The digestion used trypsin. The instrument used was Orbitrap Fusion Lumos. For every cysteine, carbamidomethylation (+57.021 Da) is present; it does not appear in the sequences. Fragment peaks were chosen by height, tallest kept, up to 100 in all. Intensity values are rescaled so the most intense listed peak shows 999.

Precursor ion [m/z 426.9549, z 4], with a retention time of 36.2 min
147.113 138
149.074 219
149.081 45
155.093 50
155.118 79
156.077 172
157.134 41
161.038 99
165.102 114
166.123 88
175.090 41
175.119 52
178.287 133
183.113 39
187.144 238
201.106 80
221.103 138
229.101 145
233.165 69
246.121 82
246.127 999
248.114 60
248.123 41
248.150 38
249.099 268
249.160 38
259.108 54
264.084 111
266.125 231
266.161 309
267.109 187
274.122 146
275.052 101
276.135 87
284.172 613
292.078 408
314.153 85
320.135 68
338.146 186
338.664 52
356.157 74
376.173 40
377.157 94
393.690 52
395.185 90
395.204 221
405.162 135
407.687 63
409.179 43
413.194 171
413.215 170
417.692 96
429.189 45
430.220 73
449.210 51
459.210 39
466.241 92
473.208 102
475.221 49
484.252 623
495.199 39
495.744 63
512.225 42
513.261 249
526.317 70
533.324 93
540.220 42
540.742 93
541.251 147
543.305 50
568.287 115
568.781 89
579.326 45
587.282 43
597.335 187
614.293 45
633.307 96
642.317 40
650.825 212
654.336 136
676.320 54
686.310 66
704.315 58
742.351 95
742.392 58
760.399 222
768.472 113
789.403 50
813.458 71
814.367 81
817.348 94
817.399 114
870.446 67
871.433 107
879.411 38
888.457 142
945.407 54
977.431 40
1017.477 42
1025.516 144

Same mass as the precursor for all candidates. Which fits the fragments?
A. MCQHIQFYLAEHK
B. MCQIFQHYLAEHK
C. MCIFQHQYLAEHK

C fits best. Matches among the b and y ions: 9 for A, 11 for B and 16 for C.

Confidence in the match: 0.99
Peaks accounted for:
147.113 → y1
264.084 → a2
266.161 → y2-18
284.172 → y2
292.078 → b2
320.135 → AEH-18 internal
338.146 → AEH internal
395.204 → y3-18
405.162 → b3
409.179 → b6(2+)
413.194 → FQH internal
413.215 → y3
429.189 → HQY internal
466.241 → y4-18
473.208 → b7(2+)
484.252 → y4
513.261 → y8(2+)
541.251 → FQHQ internal
568.287 → y9-18(2+)
568.781 → y9-17(2+)
579.326 → y5-18
597.335 → y5
642.317 → y10-17(2+)
650.825 → y10(2+)
742.392 → y6-18
760.399 → y6
817.348 → b6
870.446 → y7-18
871.433 → y7-17
888.457 → y7
945.407 → b7
1025.516 → y8